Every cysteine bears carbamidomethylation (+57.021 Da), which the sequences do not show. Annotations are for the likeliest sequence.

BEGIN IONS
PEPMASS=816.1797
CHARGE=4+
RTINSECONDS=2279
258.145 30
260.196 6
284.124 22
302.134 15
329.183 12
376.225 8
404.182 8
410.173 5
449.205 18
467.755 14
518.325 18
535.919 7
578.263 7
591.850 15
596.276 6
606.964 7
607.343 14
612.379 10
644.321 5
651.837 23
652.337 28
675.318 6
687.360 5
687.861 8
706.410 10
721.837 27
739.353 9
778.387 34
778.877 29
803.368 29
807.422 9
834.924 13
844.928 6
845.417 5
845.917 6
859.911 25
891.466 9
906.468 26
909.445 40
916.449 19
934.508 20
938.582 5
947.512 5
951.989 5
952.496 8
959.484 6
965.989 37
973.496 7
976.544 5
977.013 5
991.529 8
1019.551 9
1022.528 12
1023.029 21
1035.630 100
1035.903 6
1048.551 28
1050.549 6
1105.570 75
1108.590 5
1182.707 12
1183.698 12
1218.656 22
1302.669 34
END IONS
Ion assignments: 260.196 y2, 607.343 y5, 706.410 y6, 934.508 y8, 467.755 y8²⁺, 991.529 y9, 1048.551 y10, 1105.570 y11, 1218.656 y12, 376.225 b3, 844.928 b16²⁺, 909.445 b17²⁺, 965.989 b18²⁺, 644.321 b18³⁺, 1022.528 b19²⁺, 675.318 internal-PMVAFE, 1023.029 b19²⁺ isotope
Proposed peptides:
#1 VIYPGLTSHPDHATAQELLLGGGPMVAFEIK (0.90)
PTMs: none | Chemical formula: C149H233N37O43S | Calculated mass: 3260.6904 Da | Precursor mass error: -0.2 ppm | Bonds covered: 12 of 30 | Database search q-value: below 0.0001 | Taxon: Myxococcus xanthus | Stretches of unproven order: V1-Y3, P4-Q16, P24-M25, A27-E29, I30-K31
Likely also present: SGLAPDALGAFLDEVR/2 at m/z 815.92, with 258.145 b3, 329.183 b4, 906.468 y8, 1019.551 y9, 1302.669 y12

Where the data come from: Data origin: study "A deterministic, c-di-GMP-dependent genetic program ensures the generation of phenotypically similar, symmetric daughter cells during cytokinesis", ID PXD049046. In terms of species, the sample is from Myxococcus xanthus. The digest was prepared with trypsin. Measured on Orbitrap Exploris 480 (HCD).